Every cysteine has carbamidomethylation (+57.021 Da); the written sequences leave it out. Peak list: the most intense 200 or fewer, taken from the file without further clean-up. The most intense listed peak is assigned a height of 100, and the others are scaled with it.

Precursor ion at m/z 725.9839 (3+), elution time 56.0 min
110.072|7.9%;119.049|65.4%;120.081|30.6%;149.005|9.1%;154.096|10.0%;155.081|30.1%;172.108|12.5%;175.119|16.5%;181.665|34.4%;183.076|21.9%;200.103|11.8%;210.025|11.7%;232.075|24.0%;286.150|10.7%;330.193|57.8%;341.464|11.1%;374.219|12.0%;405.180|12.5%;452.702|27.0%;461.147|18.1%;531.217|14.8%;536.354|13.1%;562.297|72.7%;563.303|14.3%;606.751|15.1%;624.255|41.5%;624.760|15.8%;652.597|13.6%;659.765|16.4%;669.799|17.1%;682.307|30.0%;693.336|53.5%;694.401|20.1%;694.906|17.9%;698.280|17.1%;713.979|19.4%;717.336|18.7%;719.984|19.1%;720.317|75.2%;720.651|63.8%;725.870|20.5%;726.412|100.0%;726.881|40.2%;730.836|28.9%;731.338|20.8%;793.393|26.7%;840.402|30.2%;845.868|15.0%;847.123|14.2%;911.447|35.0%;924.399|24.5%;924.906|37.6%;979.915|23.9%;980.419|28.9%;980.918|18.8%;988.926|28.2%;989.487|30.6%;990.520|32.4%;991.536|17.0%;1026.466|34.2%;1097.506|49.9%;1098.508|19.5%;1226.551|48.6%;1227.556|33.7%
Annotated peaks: 720.317: prec-NH3(3+), 562.297: y5, 720.651: prec-NH3(3+) isotope, 693.336: y6, 1097.506: y10, 1226.551: y11, 624.255: b12-H2O(2+), 924.906: y17(2+) isotope, 911.447: y8, 1026.466: y9, 1227.556: y11 isotope, 120.081: immonium F, 840.402: y7, 682.307: y12(2+), 730.836: y13(2+), 980.419: y18-H2O(2+) isotope, 988.926: y18(2+), 924.399: y17(2+), 979.915: y18-H2O(2+), 183.076: b2-NH3, 731.338: y13(2+) isotope, 1098.508: y10 isotope, 719.984: prec-H2O(3+), 980.918: y18-H2O(2+) 2nd isotope, 698.280: b7-H2O, 175.119: y1, 659.765: b13-H2O(2+), 624.760: b12-H2O(2+) isotope, 531.217: b10-H2O(2+), 563.303: y5 isotope, 405.180: internal ADAF, 172.108: a2, 374.219: y3, 200.103: b2, 286.150: y2-NH3, 110.072: immonium H
Plausible peptides:
1. QAEGTDNPHEADAFMSTAQR (0.99)
Matched intensity: 59% | Bonds covered: 13 of 19 | Protein: Uncharacterized protein (Rv0184, O07428) | Species: Mycobacterium tuberculosis | Order not fixed by the main ion series: Q1-A2, G4-N7, S16-T17, A18-Q19

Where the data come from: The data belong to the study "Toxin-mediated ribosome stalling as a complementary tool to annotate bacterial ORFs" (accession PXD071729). The sample was taken from Mycobacterium tuberculosis H37Rv. The protease here was trypsin. The measurements were made on Orbitrap Eclipse.